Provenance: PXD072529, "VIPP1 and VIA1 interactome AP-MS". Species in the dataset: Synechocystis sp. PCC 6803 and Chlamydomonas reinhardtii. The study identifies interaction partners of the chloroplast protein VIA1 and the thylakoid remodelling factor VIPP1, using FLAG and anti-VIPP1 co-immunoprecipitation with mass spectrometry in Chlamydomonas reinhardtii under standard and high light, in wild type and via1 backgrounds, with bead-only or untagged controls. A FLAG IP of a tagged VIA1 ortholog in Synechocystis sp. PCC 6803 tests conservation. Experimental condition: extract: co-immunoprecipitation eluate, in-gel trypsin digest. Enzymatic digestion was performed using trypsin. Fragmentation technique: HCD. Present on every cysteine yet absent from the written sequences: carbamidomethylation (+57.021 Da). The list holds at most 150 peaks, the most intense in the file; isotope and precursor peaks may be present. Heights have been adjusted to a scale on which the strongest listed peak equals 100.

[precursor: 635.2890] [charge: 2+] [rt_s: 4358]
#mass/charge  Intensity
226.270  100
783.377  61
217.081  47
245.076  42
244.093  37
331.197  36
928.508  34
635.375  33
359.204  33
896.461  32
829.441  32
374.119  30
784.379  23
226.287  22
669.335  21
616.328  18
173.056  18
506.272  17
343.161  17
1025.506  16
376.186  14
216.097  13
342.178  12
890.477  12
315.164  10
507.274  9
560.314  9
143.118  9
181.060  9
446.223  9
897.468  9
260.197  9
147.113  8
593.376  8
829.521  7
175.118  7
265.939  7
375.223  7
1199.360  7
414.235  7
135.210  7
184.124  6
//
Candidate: DEEINYFPSR (confidence 0.99)
Modified residues: none; Monoisotopic mass: 1268.5673 Da; Intensity explained: 42%; Backbone bonds with an ion: 7 of 9; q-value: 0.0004; Precursor neutral mass: 1268.563 Da
Peaks accounted for: 175.118 is y1; 359.204 is y3; 506.272 is y4; 669.335 is y5; 783.377 is y6; 896.461 is y7; 1025.506 is y8; 245.076 is b2; 374.119 is b3; 342.178 is y3-NH3; 217.081 is a2; 507.274 is y4 iso1; 784.379 is y6 iso1; 897.468 is y7 iso1